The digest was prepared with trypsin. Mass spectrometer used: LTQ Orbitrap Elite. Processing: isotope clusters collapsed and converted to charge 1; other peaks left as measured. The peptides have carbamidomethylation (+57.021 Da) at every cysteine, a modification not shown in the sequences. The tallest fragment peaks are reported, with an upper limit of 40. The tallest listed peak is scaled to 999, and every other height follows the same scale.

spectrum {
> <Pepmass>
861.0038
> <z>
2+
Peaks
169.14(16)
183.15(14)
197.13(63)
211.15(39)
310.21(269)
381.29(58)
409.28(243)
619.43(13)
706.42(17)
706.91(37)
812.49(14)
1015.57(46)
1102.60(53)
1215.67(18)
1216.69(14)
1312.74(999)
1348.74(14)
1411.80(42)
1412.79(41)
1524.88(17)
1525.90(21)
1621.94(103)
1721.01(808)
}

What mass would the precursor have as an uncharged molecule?
The calculation (m/z − 1.00728) × 2 returns 1719.993 Da.

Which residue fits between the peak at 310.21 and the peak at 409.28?
The gap is 99.07, which matches valine (V), residue mass 99.07.

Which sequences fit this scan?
{"VPIVPISGWIGDNLLK": "high, 99%"}

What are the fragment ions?
1312.74: y12, 1721.01: p, 310.21: b3, 409.28: b4, 1621.94: y15, 381.29: a4, 1102.60: y10, 1015.57: y9, 1411.80: y13, 1525.90: y14 iso1, 1215.67: y11, 1524.88: y14, 706.42: y13^2, 1348.74: b13, 1216.69: b12-18, 619.43: b6

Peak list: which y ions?
y9, y10, y11, y12, y13, y14 and y15.

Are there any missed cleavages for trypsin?
None present.

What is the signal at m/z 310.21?
The ion at m/z 310.21 is b3, corresponding to the first 3 residues (VPI), charge 1+.

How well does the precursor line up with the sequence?
The calculated m/z equals 861.0034; accordingly, the error equals +0.4 ppm.